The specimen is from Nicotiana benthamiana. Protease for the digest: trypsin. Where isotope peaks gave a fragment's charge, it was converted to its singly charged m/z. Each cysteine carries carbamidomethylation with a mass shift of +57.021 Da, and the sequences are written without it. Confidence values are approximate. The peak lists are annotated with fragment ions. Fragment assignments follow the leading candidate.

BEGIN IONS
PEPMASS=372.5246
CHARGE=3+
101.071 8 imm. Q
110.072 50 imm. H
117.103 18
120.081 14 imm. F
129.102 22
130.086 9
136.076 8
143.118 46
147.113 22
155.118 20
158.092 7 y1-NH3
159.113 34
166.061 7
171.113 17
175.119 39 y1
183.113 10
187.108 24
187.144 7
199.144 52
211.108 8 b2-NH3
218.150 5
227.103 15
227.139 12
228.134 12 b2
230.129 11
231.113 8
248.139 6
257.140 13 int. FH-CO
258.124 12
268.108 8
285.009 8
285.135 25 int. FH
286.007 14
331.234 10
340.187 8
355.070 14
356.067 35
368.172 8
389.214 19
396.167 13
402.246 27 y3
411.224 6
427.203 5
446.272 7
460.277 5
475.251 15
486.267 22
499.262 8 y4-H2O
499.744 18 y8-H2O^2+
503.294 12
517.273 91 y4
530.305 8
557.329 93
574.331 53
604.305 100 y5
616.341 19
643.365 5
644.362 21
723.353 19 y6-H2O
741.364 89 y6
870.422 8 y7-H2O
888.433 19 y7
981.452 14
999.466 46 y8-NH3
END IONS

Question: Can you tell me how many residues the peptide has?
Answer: It contains 9 residues.

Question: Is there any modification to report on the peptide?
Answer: The answer is no.

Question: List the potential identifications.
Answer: VQFHSDQVR (0.99)